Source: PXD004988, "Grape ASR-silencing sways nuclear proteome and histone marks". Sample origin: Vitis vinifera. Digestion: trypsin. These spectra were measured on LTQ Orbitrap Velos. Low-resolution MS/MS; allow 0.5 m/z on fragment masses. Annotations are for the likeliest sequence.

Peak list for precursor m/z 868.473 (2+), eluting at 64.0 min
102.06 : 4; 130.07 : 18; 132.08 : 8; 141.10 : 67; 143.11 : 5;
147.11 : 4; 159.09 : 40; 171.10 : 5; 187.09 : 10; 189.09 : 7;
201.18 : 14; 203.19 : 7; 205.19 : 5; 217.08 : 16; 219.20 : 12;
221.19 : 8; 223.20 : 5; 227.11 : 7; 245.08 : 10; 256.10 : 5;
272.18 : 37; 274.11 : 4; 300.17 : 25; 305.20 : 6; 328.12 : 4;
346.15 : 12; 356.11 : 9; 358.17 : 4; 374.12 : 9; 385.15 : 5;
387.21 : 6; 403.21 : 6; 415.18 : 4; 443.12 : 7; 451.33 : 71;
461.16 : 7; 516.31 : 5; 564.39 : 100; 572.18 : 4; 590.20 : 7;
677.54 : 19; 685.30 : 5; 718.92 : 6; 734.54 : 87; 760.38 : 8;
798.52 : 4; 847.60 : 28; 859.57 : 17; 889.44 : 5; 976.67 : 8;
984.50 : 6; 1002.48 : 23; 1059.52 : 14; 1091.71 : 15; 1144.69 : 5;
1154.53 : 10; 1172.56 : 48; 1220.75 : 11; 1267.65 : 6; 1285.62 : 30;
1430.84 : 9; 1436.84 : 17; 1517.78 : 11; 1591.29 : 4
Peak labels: y1+ at 451.33 | y2+ at 564.39 | y3+ at 677.54 | y4+ at 734.54 | y5+ at 847.60 | y6+ at 976.67 | y7+ at 1091.71 | y8+ at 1220.75 | y10+ at 1436.84 | y10++ at 718.92 | b2+ at 300.17 | b3+ at 387.21 | b4+ at 516.31 | b6+ at 760.38 | b7+ at 889.44 | b8+ at 1002.48 | b9+ at 1059.52 | b10+ at 1172.56 | b11+ at 1285.62 | b8-H2O+ at 984.50 | b10-H2O+ at 1154.53 | b11-H2O+ at 1267.65 | a2+ at 272.18 | p-H2O++ at 859.57 | imm W at 159.09
Putative peptide: IWSEEDELGILK(itraq8) (prob. 0.99)
Formula: C72[13C]7H126N17[15N]O25
Calculated monoisotopic mass: 1734.9347 Da
Intensity explained: 65%
Bond coverage: 10 of 11